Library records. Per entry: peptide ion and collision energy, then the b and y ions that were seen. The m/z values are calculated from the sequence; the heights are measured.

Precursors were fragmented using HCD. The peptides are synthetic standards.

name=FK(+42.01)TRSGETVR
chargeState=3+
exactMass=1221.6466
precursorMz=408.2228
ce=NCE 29
#m/z  Height %  assignment
453.244  100  y8++
538.296  99  y9++
175.119  9  y1
375.235  6  y3
648.331  6  y6
402.720  4  y7++
318.181  3  b2
561.299  3  y5
274.187  2  y2
288.169  1  b4++
504.278  1  y4
949.474  1  b8

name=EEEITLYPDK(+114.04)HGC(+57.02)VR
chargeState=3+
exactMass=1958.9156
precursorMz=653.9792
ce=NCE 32
#m/z  Height %  assignment
541.762  100  y8++
623.293  57  y9++
1082.516  42  y8
730.359  21  y11++
628.298  16  y5
491.239  15  y4
259.092  13  b2
435.722  13  y6++
388.135  10  b3
870.436  10  y6
679.835  9  y10++
493.235  8  y7++
1245.579  8  y9
985.463  6  y7
175.119  5  y1
786.901  4  y12++
434.218  2  y3
851.422  2  y13++
274.187  1  y2
314.653  1  y5++

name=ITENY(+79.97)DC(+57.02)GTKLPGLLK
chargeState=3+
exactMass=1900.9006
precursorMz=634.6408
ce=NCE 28
#m/z  Height %  assignment
894.916  100  y15++
527.355  62  y5
779.870  62  y13++
187.144  50  y3++
844.392  40  y14++
215.139  36  b2
543.821  22  y10++
722.849  19  y12++
147.113  17  y1
640.439  16  y6
260.197  14  y2
601.334  9  y11++
926.603  9  y9
1086.634  9  y10
1262.476  7  b10
768.534  6  y7
1201.661  6  y11
430.302  3  y4
765.321  3  b13++
869.582  3  y8
463.805  2  y9++
821.863  1  b14++
1444.691  1  y12

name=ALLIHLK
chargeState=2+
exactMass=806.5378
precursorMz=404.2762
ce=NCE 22
#m/z  Height %  assignment
623.424  100  y5
185.128  45  b2
510.340  30  y4
368.758  21  y6++
312.216  18  y5++
397.256  13  y3
298.213  8  b3
260.197  5  y2
736.508  4  y6
147.113  3  y1
548.355  3  b5
661.440  2  b6

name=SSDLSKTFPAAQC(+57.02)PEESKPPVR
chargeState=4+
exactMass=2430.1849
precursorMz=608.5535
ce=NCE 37
#m/z  Height %  assignment
468.293  100  y4
1038.558  81  y9
519.783  33  y9++
683.420  27  y6
812.462  25  y7
599.798  23  y10++
290.098  22  b3
783.391  19  y14++
175.071  18  b2
1198.589  17  y10
175.119  14  y1
655.307  14  b18+++
371.240  13  y3
719.357  13  b7
866.425  12  b8
941.505  12  y8
596.388  10  y5
699.346  9  y12++
522.596  7  y14+++
403.182  6  b4
734.864  6  y13++
234.650  5  y4++
490.214  5  b5
618.309  4  b6
471.256  3  y8++
663.827  3  y11++
1326.647  3  y11
1397.684  3  y12
406.735  2  y7++
856.925  2  y15++
1034.515  2  b10
186.124  1  y3++
346.857  1  y9+++
400.201  1  y10+++
810.372  1  b15++
1468.721  1  y13

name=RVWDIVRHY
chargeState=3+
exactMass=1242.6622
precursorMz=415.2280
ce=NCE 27
#m/z  Height %  assignment
557.283  100  b4
574.310  54  y4
531.801  39  b8++
463.272  35  b7++
344.200  33  y5++
475.241  25  y3
182.081  21  y1
670.367  14  b5
256.177  10  b2
687.394  9  y5
442.256  8  b3
319.140  7  y2
287.658  6  y4++
802.421  6  y6
221.632  3  b3++
925.537  3  b7
401.714  2  y6++
494.754  2  y7++
769.436  2  b6
279.145  1  b4++
544.288  1  y8++
988.500  1  y7

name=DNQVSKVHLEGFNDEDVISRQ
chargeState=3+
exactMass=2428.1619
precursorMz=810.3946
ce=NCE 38
#m/z  Height %  assignment
230.077  100  b2
602.362  88  y5
358.136  71  b3
503.294  59  y4
390.210  56  y3
717.389  45  y6
846.432  41  y7
961.458  23  y8
1075.501  20  y9
147.076  19  y1
457.204  17  b4
1279.591  17  y11
771.400  14  b7
303.178  11  y2
454.733  10  b8++
829.892  7  y14++
908.458  7  b8
1222.570  6  y10
1408.634  5  y12
252.150  4  y4++
544.236  4  b5
423.719  3  y7++
943.474  3  y16++
986.990  3  y17++
575.796  2  b10++
604.307  2  b11++
914.411  2  b16++

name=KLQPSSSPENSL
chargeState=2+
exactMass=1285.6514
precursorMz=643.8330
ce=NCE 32
#m/z  Height %  assignment
370.245  100  b3
954.489  78  b9
728.394  75  b7
219.134  67  y2
559.272  44  y5
917.421  33  y9
1068.532  32  b10
578.286  22  b11++
641.362  22  b6
132.102  17  y1
333.177  15  y3
242.186  13  b2
554.330  8  b5
646.304  7  y6
1155.564  7  b11
477.748  4  b9++
413.227  3  b8++
467.298  3  b4